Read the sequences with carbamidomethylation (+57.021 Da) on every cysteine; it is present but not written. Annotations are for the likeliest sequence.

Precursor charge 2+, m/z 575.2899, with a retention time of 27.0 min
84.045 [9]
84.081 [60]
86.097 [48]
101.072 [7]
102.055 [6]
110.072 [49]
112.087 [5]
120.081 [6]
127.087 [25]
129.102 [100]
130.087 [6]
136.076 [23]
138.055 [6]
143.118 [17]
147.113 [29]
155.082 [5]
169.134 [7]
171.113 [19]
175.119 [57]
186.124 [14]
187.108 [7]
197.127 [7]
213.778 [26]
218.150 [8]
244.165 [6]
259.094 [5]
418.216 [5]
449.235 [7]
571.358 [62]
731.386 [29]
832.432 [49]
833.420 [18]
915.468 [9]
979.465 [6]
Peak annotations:
- y1 +R, 175.119
- y5, 571.358
- y6 +C, 731.386
- y7 +T, 832.432
- y8 +M(ox), 979.465
- b2 +VA, 171.113
- y8-CH4SO, 915.468
- a2, 143.118
- immonium R-NH3, 112.087
Candidates:
#1 VAM(ox)TCPVVTR (99%)
Theoretical neutral mass: 1148.5682 Da; Error: -2.6 ppm; Matched intensity: 34%; Backbone bonds with an ion: 5 of 9; Taxon: Dreissena polymorpha

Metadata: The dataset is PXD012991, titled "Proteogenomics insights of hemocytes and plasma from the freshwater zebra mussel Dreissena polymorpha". The sample comes from Dreissena polymorpha. Cleaved with trypsin. Instrument: Q Exactive.